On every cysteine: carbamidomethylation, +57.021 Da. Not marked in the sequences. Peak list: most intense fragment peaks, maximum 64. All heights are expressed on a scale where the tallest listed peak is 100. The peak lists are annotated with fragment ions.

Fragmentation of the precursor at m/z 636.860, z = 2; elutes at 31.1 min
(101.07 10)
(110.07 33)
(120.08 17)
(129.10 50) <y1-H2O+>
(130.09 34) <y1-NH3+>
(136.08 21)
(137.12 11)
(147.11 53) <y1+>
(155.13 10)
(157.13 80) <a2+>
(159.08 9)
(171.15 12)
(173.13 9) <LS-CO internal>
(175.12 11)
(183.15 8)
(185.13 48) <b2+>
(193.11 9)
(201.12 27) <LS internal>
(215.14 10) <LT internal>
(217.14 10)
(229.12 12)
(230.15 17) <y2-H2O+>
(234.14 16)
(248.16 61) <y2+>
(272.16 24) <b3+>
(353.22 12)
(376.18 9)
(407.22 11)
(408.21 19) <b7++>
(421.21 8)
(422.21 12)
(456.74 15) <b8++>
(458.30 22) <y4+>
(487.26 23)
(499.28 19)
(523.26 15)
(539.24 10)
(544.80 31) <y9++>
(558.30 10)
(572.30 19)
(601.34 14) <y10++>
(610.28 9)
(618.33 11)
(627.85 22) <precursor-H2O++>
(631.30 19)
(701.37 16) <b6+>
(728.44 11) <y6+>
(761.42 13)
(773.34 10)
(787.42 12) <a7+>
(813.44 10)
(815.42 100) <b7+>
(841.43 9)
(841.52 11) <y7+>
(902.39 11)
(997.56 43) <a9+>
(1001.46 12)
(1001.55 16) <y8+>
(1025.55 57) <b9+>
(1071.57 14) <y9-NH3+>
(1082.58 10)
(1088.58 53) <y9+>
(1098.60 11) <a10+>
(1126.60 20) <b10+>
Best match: ALSCLRNPLTK (probable)
PTMs: only the fixed ones
Molecular formula: C54H97N17O16S
Theoretical neutral mass: 1271.7020 Da
Matched intensity: 67%
Order not shown by the fragments: none

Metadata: The sample originates from Homo sapiens. The sample: strain: HEK293; material: cells; extract: total proteome; method: SILAC labelling; fraction: 12. Protein digestion was performed with trypsin. Fragmentation by HCD.